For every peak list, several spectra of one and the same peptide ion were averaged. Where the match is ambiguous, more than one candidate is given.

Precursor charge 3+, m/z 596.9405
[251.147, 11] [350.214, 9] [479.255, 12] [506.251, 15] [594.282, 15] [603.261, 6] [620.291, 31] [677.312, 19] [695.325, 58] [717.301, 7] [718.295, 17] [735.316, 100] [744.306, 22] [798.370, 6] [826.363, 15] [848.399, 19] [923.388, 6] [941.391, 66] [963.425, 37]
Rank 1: LHVEDTMDIDNSNASK (prob. 99%)
Modifications: none
Chemical formula: C72H117N21O30S
Theoretical neutral mass: 1787.7996 Da
Explained intensity: 95%
Peak annotations:
b2 251.147
b3 350.214
b4 479.255
y5 506.251
b5 594.282
y6-NH3 603.261
y6 620.291
b6-H2O 677.312
b6 695.325
y7-H2O 717.301
y7-NH3 718.295
y7 735.316
a7 798.370
b7 826.363
y8 848.399
b8-H2O 923.388
b8 941.391
y9 963.425

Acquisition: Sample from Zea mays. Dissociation method: CID.